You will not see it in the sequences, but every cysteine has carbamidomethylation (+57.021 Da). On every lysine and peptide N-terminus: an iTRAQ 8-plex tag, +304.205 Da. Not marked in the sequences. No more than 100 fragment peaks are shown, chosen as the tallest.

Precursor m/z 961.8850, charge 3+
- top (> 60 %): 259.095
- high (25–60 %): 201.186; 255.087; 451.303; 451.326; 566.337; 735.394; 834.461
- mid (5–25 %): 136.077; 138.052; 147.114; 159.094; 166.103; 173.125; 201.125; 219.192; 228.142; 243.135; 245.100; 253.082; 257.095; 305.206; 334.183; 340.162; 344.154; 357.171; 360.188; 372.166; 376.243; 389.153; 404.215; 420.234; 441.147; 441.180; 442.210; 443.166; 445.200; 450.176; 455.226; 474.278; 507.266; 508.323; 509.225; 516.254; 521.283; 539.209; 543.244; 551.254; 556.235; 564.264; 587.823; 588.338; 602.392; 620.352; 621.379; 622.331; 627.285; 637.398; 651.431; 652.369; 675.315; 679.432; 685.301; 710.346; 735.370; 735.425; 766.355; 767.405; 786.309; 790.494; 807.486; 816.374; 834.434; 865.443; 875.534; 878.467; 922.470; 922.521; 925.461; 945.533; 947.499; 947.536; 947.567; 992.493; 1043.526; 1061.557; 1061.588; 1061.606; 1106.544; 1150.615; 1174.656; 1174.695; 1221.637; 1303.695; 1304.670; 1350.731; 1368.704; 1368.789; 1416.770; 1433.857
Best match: SDIDVINLELVFADLDQIDK
Match probability: 0.99
Modifications: only the fixed ones; Calculated monoisotopic mass: 2882.5738 Da; Error: +20.6 ppm; Cleavages seen: 16 of 19
Fragment annotation: 834.461 (b5), 451.326 (y1), 566.337 (y2), 735.394 (b4), 947.536 (b6), 1303.695 (b9), 507.266 (b2), 679.432 (y3), 922.521 (y5), 1061.588 (b7), 807.486 (y4), 1368.704 (y9), 1150.615 (y7), 1174.656 (b8), 1416.770 (b10), 1350.731 (y9-H2O), 620.352 (b3)

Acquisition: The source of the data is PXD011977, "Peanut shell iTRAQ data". Taxon: Arachis hypogaea. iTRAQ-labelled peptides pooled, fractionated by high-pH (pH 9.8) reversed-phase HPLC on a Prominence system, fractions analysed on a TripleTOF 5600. Protease used: trypsin. For these measurements the instrument was TripleTOF 5600.